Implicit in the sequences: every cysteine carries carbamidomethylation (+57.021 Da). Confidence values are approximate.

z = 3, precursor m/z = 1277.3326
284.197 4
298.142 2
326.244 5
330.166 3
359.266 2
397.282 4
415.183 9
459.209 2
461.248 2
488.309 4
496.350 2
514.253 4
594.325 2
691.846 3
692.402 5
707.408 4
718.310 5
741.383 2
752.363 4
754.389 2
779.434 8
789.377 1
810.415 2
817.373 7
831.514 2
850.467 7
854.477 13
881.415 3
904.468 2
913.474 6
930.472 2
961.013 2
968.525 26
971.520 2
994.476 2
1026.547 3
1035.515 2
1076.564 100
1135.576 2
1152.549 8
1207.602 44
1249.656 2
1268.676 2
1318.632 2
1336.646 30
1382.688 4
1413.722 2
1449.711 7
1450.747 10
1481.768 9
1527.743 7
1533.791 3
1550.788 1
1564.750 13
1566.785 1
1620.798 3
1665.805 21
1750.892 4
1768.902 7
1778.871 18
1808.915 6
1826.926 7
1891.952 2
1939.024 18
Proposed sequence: TLLEHLFNPTTDVSSIGLIITDLEMPEASGFEVIK
Reliability: 0.99
Molecular formula: C173H277N39O56S; Backbone bonds with an ion: 21 of 34; Observed mass: 3828.976 Da; Residues whose order the peaks leave open: T1-H5, P9-D12, S14-I16, P26-E27, G30-F31, V33-K35
Ion assignments:
284.197 4 int. IGL
298.142 2 int. PEA
326.244 5 none
330.166 3 int. ITD
359.266 2 y3
397.282 4 int. IGLI
415.183 9 int. PTTD
459.209 2 int. TDLE
461.248 2 none
488.309 4 y4
496.350 2 none
514.253 4 int. PTTDV
594.325 2 b5
691.846 3 b12++
692.402 5 y6
707.408 4 b6
718.310 5 none
741.383 2 b13++
752.363 4 none
754.389 2 none
779.434 8 y7
789.377 1 none
810.415 2 none
817.373 7 none
831.514 2 none
850.467 7 y8
854.477 13 b7
881.415 3 none
904.468 2 b17-H2O++
913.474 6 b17++
930.472 2 none
961.013 2 b18-H2O++
968.525 26 b8
971.520 2 none
994.476 2 none
1026.547 3 b19++
1035.515 2 none
1076.564 100 y10
1135.576 2 none
1152.549 8 none
1207.602 44 y11
1249.656 2 b11-H2O
1268.676 2 none
1318.632 2 y12-H2O
1336.646 30 y12
1382.688 4 b12
1413.722 2 none
1449.711 7 y13
1450.747 10 none
1481.768 9 b13
1527.743 7 none
1533.791 3 none
1550.788 1 b14-H2O
1564.750 13 y14
1566.785 1 none
1620.798 3 none
1665.805 21 y15
1750.892 4 b16-H2O
1768.902 7 b16
1778.871 18 y16
1808.915 6 b17-NH3
1826.926 7 none
1891.952 2 y17
1939.024 18 b18

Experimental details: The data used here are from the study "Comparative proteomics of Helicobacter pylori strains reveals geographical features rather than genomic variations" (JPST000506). The sample: organism: Helicobacter pylori. enzyme=trypsin.